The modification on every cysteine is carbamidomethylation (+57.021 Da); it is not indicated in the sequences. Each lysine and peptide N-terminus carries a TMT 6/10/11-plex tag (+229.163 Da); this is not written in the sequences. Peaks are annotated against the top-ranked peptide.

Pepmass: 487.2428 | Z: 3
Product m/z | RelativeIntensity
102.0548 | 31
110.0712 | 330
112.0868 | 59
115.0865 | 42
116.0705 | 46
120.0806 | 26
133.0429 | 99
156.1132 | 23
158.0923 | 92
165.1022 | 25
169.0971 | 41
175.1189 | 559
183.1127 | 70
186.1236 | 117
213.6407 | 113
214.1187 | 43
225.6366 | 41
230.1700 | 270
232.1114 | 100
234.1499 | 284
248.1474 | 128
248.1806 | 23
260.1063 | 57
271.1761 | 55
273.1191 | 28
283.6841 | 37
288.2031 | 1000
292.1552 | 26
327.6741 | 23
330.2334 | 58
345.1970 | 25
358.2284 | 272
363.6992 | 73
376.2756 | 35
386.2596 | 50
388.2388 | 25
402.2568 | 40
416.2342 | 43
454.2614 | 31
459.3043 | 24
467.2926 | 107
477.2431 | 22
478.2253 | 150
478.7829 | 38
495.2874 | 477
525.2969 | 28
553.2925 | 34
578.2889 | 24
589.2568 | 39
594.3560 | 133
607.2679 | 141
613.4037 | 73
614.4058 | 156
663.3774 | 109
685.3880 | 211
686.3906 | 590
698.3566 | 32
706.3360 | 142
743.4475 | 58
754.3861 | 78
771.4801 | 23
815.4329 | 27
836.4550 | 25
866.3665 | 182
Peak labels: immonium E at 102.0548; immonium H at 110.0712; immonium R-NH3 at 112.0868; immonium C(cam) at 133.0429; y1-NH3 at 158.0923; y1 at 175.1189; whole tag at 230.1700; b2^2 at 248.1474; y2-NH3 at 273.1191; a1 at 330.2334; b1 at 358.2284; a2 at 467.2926; y4 at 478.2253; b2 at 495.2874; y5-H2O at 589.2568; b3 at 594.3560; y5 at 607.2679; y6 at 706.3360; b4 at 754.3861; y7 at 866.3665
First choice: QHVCVESTDR (confident)
Mods: only the fixed ones; Elemental formula: C56[13C]4H99N18[15N]O21S; Monoisotopic mass: 1458.7088 Da; Share of listed intensity explained: 46%; Backbone bonds with an ion: 7 of 9; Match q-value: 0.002; From protein: Proprotein convertase subtilisin/kexin type 5 (PCSK5, Q92824); Protein positions: 465-474; Species: Homo sapiens; Precursor neutral mass: 1458.707 Da; Order not shown by the fragments: S7-D9

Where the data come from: Source species: Homo sapiens. Experimental condition: material: esophageal biopsy; multiplexed: Barrett's esophagus, paired adjacent normal and non-Barrett's control biopsies. Digested with trypsin. Instrument for these spectra: Q Exactive HF-X. Where isotope peaks gave a fragment's charge, it was converted to its singly charged m/z.